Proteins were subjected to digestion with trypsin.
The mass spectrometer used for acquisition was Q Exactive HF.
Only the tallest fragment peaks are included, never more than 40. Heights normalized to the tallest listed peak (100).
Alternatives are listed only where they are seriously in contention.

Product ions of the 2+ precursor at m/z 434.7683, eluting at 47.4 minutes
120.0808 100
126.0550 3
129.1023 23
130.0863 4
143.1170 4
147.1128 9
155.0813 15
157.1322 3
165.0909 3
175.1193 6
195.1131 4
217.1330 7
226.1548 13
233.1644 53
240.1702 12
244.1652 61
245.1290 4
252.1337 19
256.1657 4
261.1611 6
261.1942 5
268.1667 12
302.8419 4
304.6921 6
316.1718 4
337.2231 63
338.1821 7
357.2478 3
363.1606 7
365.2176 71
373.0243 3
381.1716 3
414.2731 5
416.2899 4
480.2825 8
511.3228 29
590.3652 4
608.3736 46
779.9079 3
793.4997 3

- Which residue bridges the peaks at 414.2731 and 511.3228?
  The gap amounts to 97.0497; the matching residue is proline (P) at residue mass 97.0528.

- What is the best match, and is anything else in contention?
  IFPPGIPK (near certain, 99%)

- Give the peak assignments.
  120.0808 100 imm F
126.0550 3 ?
129.1023 23 y_1-H2O
130.0863 4 y_1-NH3
143.1170 4 ?
147.1128 9 y_1
155.0813 15 int. PG
157.1322 3 ?
165.0909 3 ?
175.1193 6 ?
195.1131 4 int. PP
217.1330 7 int. FP-CO
226.1548 13 y_2-H2O
233.1644 53 a_2
240.1702 12 ?
244.1652 61 y_2
245.1290 4 int. FP
252.1337 19 int. PPG
256.1657 4 y_5 2+
261.1611 6 b_2
261.1942 5 ?
268.1667 12 int. PGI
302.8419 4 ?
304.6921 6 y_6 2+
316.1718 4 ?
337.2231 63 ?
338.1821 7 ?
357.2478 3 y_3
363.1606 7 ?
365.2176 71 int. PPGI
373.0243 3 ?
381.1716 3 ?
414.2731 5 y_4
416.2899 4 ?
480.2825 8 ?
511.3228 29 y_5
590.3652 4 ?
608.3736 46 y_6
779.9079 3 ?
793.4997 3 ?

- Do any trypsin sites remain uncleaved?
  None were missed.